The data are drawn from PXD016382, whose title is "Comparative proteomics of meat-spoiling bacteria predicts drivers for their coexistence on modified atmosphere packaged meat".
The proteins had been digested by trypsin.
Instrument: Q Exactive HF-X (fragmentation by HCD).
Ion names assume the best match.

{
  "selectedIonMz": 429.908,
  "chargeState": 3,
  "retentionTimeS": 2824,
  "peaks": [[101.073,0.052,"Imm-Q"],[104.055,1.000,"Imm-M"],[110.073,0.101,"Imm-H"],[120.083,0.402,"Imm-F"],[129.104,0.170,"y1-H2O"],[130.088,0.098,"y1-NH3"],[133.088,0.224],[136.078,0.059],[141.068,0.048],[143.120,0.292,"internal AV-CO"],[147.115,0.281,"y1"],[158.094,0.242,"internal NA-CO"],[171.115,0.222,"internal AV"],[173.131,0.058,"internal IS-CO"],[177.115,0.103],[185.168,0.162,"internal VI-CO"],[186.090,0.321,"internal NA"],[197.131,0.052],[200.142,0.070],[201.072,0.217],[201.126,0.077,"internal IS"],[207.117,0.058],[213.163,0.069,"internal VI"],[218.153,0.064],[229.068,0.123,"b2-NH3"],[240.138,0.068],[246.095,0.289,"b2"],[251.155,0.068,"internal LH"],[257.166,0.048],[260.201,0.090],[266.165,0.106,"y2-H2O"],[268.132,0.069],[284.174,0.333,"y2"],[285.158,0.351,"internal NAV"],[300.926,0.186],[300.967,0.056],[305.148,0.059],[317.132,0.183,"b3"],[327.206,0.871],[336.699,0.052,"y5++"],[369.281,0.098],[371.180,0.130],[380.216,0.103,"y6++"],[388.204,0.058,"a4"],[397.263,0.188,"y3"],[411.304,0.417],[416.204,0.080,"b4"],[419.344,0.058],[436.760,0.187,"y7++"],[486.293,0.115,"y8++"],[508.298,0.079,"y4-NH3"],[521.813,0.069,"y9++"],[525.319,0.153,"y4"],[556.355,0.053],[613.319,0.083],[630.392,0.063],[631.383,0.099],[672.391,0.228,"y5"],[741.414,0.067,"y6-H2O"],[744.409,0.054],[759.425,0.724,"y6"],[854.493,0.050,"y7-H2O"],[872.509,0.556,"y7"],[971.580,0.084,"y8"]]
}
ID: MNAVISFQLHK (confidence 0.99)
Modified residues: none
Formula: C58H94N16O15S
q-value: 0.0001
Protein match: Demethylmenaquinone methyltransferase (menG, A0A1D2JWW0)
Protein positions: 29-39
Species: Brochothrix thermosphacta